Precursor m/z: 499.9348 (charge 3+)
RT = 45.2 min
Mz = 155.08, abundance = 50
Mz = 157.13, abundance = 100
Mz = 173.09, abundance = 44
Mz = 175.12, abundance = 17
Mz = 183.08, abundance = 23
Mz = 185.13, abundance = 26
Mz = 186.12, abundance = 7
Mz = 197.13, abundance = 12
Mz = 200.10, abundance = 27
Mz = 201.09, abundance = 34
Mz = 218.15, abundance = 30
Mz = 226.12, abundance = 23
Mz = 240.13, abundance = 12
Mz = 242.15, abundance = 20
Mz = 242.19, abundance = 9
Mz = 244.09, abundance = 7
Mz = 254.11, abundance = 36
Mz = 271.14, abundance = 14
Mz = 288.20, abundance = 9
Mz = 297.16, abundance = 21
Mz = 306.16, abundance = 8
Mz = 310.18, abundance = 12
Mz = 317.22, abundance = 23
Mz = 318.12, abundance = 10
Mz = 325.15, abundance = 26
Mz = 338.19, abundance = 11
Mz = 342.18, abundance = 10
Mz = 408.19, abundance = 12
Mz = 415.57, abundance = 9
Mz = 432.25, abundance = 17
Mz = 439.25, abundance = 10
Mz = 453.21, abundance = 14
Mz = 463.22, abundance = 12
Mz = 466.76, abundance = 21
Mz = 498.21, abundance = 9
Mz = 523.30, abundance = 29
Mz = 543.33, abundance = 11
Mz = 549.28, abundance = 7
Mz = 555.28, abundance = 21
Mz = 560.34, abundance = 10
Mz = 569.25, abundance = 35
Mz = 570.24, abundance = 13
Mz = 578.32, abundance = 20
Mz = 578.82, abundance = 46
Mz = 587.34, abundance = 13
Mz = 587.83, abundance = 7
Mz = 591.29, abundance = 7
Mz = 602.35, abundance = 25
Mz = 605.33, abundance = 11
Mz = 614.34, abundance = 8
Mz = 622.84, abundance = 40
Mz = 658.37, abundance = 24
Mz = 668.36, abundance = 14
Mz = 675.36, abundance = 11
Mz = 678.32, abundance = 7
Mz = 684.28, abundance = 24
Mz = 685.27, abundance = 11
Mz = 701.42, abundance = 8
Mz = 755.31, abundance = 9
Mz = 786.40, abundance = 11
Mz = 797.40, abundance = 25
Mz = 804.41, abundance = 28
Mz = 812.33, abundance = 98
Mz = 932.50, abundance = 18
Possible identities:
#1 [Gln->pyro-Glu]-QAAAQLKEDKDVAK	0.99
Modified residues: cyclisation to pyroglutamate on the N-terminus
Calculated mass: 1496.7835 Da
Mass error: -0.6 ppm
Intensity explained: 48%
Backbone bonds with an ion: 11 of 13
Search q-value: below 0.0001
Protein's organism: Ruegeria pomeroyi
Stretches of unproven order: Q1-A2, A13-K14
Assignments:
Mz = 155.08, abundance = 50, assignment = a2
Mz = 157.13, abundance = 100, assignment = ?
Mz = 173.09, abundance = 44, assignment = ?
Mz = 175.12, abundance = 17, assignment = ?
Mz = 183.08, abundance = 23, assignment = b2
Mz = 185.13, abundance = 26, assignment = ?
Mz = 186.12, abundance = 7, assignment = ?
Mz = 197.13, abundance = 12, assignment = ?
Mz = 200.10, abundance = 27, assignment = int AQ
Mz = 201.09, abundance = 34, assignment = ?
Mz = 218.15, abundance = 30, assignment = y2
Mz = 226.12, abundance = 23, assignment = a3
Mz = 240.13, abundance = 12, assignment = ?
Mz = 242.15, abundance = 20, assignment = ?
Mz = 242.19, abundance = 9, assignment = int LK
Mz = 244.09, abundance = 7, assignment = ?
Mz = 254.11, abundance = 36, assignment = b3
Mz = 271.14, abundance = 14, assignment = int AAQ
Mz = 288.20, abundance = 9, assignment = ?
Mz = 297.16, abundance = 21, assignment = a4
Mz = 306.16, abundance = 8, assignment = ?
Mz = 310.18, abundance = 12, assignment = ?
Mz = 317.22, abundance = 23, assignment = y3
Mz = 318.12, abundance = 10, assignment = ?
Mz = 325.15, abundance = 26, assignment = b4
Mz = 338.19, abundance = 11, assignment = y6²⁺
Mz = 342.18, abundance = 10, assignment = int AAAQ
Mz = 408.19, abundance = 12, assignment = ?
Mz = 415.57, abundance = 9, assignment = y11³⁺
Mz = 432.25, abundance = 17, assignment = y4
Mz = 439.25, abundance = 10, assignment = y12³⁺
Mz = 453.21, abundance = 14, assignment = b5
Mz = 463.22, abundance = 12, assignment = ?
Mz = 466.76, abundance = 21, assignment = y8²⁺
Mz = 498.21, abundance = 9, assignment = ?
Mz = 523.30, abundance = 29, assignment = y9²⁺
Mz = 543.33, abundance = 11, assignment = ?
Mz = 549.28, abundance = 7, assignment = ?
Mz = 555.28, abundance = 21, assignment = ?
Mz = 560.34, abundance = 10, assignment = y5
Mz = 569.25, abundance = 35, assignment = ?
Mz = 570.24, abundance = 13, assignment = ?
Mz = 578.32, abundance = 20, assignment = y10-H2O²⁺
Mz = 578.82, abundance = 46, assignment = y10-NH3²⁺
Mz = 587.34, abundance = 13, assignment = ?
Mz = 587.83, abundance = 7, assignment = ?
Mz = 591.29, abundance = 7, assignment = b11²⁺
Mz = 602.35, abundance = 25, assignment = ?
Mz = 605.33, abundance = 11, assignment = ?
Mz = 614.34, abundance = 8, assignment = y11-NH3²⁺
Mz = 622.84, abundance = 40, assignment = y11²⁺
Mz = 658.37, abundance = 24, assignment = y12²⁺
Mz = 668.36, abundance = 14, assignment = ?
Mz = 675.36, abundance = 11, assignment = y6
Mz = 678.32, abundance = 7, assignment = ?
Mz = 684.28, abundance = 24, assignment = ?
Mz = 685.27, abundance = 11, assignment = ?
Mz = 701.42, abundance = 8, assignment = ?
Mz = 755.31, abundance = 9, assignment = ?
Mz = 786.40, abundance = 11, assignment = y7-H2O
Mz = 797.40, abundance = 25, assignment = ?
Mz = 804.41, abundance = 28, assignment = y7
Mz = 812.33, abundance = 98, assignment = ?
Mz = 932.50, abundance = 18, assignment = y8
Likely co-fragmented peptide: AIGADAYC[Carbamidomethyl]R (2+, m/z 498.73): y1 175.12, b2 185.13, b3 242.15, y3 498.21, y4 569.25, y5 684.28, y6 755.31, y7 812.33

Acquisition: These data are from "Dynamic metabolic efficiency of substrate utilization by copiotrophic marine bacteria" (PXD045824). The study's record names Alteromonas macleodii and Ruegeria pomeroyi DSS-3. Experimental condition: strain: DSS-3; material: cells; medium: acetate. Proteins were subjected to digestion with trypsin. Mass spectrometer used: Orbitrap Fusion.